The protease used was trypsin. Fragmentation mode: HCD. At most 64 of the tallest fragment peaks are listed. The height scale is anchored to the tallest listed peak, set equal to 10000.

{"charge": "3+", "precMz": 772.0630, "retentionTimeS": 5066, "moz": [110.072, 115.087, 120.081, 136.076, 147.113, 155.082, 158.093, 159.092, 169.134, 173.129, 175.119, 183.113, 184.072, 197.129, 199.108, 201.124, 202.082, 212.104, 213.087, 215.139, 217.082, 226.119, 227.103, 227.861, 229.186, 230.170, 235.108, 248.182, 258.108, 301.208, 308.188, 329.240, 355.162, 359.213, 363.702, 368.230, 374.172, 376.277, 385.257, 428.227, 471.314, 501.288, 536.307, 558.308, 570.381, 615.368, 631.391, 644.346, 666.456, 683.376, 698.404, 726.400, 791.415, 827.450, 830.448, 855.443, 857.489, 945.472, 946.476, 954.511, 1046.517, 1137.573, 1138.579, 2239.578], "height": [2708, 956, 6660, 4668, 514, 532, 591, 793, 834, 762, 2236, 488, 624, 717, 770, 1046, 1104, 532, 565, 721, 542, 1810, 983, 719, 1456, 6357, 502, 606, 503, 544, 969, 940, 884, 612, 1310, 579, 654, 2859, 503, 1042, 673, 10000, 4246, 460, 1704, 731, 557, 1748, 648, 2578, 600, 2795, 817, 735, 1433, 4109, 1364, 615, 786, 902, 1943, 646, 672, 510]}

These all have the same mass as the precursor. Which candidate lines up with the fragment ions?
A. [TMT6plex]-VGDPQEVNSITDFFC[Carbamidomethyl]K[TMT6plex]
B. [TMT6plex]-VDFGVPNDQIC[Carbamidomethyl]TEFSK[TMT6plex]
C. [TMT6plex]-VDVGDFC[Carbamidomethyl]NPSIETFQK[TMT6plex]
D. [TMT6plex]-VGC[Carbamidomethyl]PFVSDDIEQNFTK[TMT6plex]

Which one? A, [TMT6plex]-VGDPQEVNSITDFFC[Carbamidomethyl]K[TMT6plex]. Matched fragment ions of the b and y series: 11 for A, 2 for B, 2 for C and 2 for D.

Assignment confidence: 99%
Assigned peaks: 376.277: y1; 536.307: y2; 683.376: y3; 830.448: y4; 945.472: y5; 1046.517: y6; 329.240: b1; 501.288: b3; 726.400: b5; 855.443: b6; 954.511: b7; 1137.573: b9-18; 698.404: a5; 827.450: a6; 173.129: internal SI-28; 183.113: internal SI-18; 184.072: internal NS-18; 197.129: internal IT-18; 201.124: internal SI; 202.082: internal NS; 213.087: internal DP; 215.139: internal IT; 217.082: internal TD; 226.119: internal PQ; 258.108: internal QE; 355.162: internal PQE; 120.081: immonium F; 230.170: intact tag; 1138.579: b9-18 13C